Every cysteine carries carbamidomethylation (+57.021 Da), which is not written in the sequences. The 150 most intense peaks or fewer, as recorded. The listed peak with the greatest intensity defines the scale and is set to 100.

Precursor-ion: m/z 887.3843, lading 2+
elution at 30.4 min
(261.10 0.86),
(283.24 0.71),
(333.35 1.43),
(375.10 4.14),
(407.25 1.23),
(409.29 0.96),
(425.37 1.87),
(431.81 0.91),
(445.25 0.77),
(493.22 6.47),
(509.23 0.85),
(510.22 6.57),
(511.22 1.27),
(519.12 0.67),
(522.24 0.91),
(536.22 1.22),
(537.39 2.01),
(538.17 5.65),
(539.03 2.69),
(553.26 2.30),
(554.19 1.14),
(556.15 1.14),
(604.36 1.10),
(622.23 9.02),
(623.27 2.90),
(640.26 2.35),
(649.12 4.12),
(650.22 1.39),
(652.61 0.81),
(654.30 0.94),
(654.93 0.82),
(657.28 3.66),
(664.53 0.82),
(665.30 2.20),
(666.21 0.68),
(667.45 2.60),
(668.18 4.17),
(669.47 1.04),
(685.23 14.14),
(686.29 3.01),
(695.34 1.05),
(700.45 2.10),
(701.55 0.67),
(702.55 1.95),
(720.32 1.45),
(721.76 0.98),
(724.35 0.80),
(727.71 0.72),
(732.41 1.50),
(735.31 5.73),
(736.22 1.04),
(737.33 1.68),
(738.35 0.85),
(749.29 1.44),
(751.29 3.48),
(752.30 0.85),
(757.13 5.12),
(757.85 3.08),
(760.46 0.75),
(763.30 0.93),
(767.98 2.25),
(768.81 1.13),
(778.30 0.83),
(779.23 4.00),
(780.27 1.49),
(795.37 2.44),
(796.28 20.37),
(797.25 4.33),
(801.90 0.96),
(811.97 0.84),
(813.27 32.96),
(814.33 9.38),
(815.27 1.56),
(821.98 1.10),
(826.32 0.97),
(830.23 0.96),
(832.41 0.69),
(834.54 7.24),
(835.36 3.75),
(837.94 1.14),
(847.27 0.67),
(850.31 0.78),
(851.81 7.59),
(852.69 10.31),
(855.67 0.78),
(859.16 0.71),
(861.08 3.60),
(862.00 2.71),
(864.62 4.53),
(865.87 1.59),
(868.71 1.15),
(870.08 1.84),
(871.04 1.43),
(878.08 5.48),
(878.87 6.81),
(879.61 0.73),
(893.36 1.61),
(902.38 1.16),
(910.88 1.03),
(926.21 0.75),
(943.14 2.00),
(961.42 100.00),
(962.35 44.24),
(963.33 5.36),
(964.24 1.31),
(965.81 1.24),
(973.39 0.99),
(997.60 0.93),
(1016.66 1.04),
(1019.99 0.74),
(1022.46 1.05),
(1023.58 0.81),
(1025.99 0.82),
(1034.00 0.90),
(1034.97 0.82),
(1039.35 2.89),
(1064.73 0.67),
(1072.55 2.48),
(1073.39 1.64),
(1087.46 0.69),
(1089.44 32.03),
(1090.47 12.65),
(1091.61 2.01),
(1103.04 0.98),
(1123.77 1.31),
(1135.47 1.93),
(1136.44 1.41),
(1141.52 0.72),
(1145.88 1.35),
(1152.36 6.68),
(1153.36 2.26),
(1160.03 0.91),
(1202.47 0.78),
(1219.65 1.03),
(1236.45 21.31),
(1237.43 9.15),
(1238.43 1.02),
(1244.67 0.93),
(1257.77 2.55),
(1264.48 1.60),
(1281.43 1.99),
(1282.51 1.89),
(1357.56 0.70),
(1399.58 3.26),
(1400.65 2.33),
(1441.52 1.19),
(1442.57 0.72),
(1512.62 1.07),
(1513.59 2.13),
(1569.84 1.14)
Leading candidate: MENYFQPEIECASR (99%)
Molecular formula: C75H112N20O26S2; Monoisotopic mass: 1772.7498 Da; Mass error: +2.4 ppm; Backbone bonds with an ion: 8 of 13; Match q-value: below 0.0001; Stretches of unproven order: M1-E2, P7-E8, C11-R14
Labelled peaks:
375.10	b3
493.22	y4
510.22	a4
538.17	b4
539.03	b4 iso1
622.23	y5
623.27	y5 iso1
657.28	a5
668.18	b5-NH3
685.23	b5
686.29	b5 iso1
700.45	y11^2
735.31	y6
736.22	y6 iso1
795.37	b6-H2O
796.28	b6-NH3
797.25	b6-NH3 iso1
813.27	b6
814.33	b6 iso1
961.42	y8
962.35	y8 iso1
1039.35	b8
1089.44	y9
1090.47	y9 iso1
1152.36	b9
1153.36	b9 iso1
1236.45	y10
1237.43	y10 iso1
1399.58	y11
1400.65	y11 iso1
1513.59	y12

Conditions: This sample is of Eubacterium limosum origin. Proteome of Eubacterium limosum grown on gamma-butyrobetaine to identify enzymes for its demethylation. Four biological replicate cultures were analyzed; comparison to lactate-grown cells comes from earlier datasets. Sample conditions: strain: ATCC 8486; genome: CP019962.1; material: cells; treatment: gamma-butyrobetaine as growth substrate; dose: 50 mM; medium: defined anaerobic low salt medium. Proteolysis: trypsin. Instrument | Orbitrap Fusion. Expect fragment mass errors of up to 0.5 m/z.